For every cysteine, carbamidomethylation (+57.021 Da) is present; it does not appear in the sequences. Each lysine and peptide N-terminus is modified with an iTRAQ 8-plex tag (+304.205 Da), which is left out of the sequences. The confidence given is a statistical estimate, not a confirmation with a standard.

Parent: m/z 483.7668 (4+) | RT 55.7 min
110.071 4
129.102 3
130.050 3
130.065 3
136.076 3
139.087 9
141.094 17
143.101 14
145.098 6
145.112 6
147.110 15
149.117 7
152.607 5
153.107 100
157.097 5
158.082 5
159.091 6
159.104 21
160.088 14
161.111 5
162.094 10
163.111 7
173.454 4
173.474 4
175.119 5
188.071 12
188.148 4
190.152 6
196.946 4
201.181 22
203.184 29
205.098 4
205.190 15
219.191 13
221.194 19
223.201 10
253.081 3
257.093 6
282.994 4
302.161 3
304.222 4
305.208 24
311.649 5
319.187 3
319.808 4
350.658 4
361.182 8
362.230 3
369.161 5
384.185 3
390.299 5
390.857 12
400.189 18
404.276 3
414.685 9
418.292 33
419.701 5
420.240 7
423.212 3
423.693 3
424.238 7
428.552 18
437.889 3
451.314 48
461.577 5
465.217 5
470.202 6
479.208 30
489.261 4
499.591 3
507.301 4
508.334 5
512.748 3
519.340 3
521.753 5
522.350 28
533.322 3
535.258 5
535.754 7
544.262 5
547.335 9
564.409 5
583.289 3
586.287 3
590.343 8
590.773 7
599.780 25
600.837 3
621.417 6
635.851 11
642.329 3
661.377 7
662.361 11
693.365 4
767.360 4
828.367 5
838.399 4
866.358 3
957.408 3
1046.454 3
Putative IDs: no reliable match
Neutral mass: 1931.038 Da

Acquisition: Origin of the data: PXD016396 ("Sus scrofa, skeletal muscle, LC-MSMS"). Sample source (organism): Sus scrofa domesticus. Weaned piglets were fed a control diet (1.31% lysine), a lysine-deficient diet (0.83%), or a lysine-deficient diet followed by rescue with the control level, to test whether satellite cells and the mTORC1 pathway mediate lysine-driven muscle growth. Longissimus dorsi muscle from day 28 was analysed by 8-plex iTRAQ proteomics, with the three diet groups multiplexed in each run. Recorded for this sample: run type: fraction series; strain: Duroc x Landrace x Large White crossbred; material: longissimus dorsi skeletal muscle; multiplexed diets: control (1.31% lysine), lysine deficiency (0.83% lysine), lysine rescue, pooled reference; fraction: 10. The protease used was trypsin. Fragment spectra were generated by HCD and measured on Orbitrap Fusion.